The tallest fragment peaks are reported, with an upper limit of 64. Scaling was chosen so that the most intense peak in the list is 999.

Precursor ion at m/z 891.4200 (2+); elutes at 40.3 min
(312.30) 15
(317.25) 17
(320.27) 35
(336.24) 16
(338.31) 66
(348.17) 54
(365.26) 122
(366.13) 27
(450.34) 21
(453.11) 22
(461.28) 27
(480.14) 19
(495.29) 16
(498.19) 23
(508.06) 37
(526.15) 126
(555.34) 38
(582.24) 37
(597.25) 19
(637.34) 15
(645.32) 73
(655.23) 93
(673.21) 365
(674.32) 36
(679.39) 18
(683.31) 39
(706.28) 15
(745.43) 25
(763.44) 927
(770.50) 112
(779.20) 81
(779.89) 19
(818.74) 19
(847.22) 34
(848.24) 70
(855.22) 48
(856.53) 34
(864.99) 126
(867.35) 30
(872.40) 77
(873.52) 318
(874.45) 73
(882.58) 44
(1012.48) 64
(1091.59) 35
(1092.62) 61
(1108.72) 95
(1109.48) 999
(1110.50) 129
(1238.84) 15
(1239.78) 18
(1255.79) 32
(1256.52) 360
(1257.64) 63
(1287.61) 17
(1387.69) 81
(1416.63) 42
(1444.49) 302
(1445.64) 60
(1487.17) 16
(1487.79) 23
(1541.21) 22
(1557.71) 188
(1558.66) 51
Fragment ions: 495.29 (y4); 582.24 (y5); 683.31 (y6); 1109.48 (y10); 555.34 (y10^2); 1256.52 (y11); 1387.69 (y12); 1444.49 (y13); 1557.71 (y14); 779.20 (y14^2); 338.31 (b3); 526.15 (b5); 673.21 (b6); 1287.61 (b12); 1416.63 (b13); 1487.79 (b14); 348.17 (y3-18); 867.35 (y8-17); 1091.59 (y10-18); 1092.62 (y10-17); 320.27 (b3-18); 508.06 (b5-18); 655.23 (b6-18); 645.32 (a6); 770.50 (y7 or b7); 882.58 (precursor-18^2); 674.32 (b6 iso1); 1110.50 (y10 iso1); 1257.64 (y11 iso1); 1445.64 (y13 iso1); 1558.66 (y14 iso1)
Match: SHLGMFPQNSTSEANR(+6)
Conf.: 99%
Elemental formula: C67[13C]6H114N24O26S | Mass error: -0.2 ppm | Share of listed intensity explained: 61% | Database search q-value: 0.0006 | From protein: Peptidyl-tRNA hydrolase 2, mitochondrial (Ptrh2, Q8R2Y8) | Residues: 35-50 | Order not fixed by the main ion series: S1-H2, P7-S10, N15-R16

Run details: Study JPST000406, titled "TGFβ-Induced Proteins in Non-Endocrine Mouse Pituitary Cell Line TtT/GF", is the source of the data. The sample analysed here came from Mus musculus. Sample details: strain: TtT/GF; material: cultured cells; silac mix: vehicle (light) and TGFβ (heavy); fraction: fraction 13. Digested with trypsin. MS used: LTQ Orbitrap. Low-resolution MS/MS; allow 0.5 m/z on fragment masses.